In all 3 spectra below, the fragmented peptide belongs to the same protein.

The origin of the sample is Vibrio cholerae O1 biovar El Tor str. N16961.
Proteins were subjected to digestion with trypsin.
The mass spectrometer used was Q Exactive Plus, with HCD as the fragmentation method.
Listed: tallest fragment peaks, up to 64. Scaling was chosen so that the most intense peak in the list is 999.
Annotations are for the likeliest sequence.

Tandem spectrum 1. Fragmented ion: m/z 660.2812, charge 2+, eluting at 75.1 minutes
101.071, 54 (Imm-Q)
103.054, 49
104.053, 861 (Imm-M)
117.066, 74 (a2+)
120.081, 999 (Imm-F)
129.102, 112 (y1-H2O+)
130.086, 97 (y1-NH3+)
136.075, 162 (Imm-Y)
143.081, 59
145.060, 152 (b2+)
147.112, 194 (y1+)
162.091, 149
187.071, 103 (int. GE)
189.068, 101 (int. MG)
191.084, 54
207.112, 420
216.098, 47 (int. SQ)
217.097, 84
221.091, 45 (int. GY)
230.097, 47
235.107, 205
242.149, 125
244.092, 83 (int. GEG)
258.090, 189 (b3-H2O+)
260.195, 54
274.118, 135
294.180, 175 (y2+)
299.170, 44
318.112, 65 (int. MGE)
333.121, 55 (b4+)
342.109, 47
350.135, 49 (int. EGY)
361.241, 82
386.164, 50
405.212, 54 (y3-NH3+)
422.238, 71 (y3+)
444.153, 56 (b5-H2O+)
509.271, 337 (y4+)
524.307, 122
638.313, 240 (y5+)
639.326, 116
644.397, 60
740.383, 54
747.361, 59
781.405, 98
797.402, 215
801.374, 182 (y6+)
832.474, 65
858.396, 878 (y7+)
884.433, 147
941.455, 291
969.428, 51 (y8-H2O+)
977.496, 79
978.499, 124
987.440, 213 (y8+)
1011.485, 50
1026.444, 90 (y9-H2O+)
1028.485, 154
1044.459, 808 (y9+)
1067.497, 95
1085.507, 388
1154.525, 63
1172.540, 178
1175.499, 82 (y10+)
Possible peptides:
1) GSMGEGYESQFK | 99%

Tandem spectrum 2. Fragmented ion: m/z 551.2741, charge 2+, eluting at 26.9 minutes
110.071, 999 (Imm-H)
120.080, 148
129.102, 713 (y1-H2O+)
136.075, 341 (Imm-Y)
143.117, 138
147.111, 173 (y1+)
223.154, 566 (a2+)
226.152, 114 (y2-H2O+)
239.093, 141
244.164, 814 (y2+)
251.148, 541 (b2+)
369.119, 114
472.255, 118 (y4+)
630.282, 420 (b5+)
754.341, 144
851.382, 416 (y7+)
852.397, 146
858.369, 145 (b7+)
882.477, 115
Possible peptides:
1) HLSEYPMPK | 99%

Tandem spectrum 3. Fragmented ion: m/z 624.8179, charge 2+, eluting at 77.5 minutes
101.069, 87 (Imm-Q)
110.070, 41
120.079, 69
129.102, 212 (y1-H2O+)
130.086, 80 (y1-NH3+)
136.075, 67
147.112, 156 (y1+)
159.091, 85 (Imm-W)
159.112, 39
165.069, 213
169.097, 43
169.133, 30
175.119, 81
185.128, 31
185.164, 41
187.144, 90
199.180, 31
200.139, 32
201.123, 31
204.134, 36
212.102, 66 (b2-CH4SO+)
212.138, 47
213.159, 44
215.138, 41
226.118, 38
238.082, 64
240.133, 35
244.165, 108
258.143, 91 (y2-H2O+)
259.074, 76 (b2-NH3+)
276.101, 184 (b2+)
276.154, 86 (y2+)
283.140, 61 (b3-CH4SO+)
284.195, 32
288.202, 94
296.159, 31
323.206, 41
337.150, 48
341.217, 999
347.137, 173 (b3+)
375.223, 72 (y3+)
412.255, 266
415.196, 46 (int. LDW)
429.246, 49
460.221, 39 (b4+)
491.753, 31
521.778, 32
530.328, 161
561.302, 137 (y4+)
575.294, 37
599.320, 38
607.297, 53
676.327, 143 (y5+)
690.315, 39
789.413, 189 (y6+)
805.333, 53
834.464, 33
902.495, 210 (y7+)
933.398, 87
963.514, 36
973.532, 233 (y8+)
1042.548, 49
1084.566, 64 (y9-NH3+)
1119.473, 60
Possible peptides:
1) M(+15.99)QALLDWVEK | 99%

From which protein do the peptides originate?
Cytochrome b (VC_0574, Q9KUE7).

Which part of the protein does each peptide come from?
MQALLDWVEK (1-10), HLSEYPMPK (21-29), GSMGEGYESQFK (225-236).

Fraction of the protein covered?
31 of 421 residues; coverage 7%.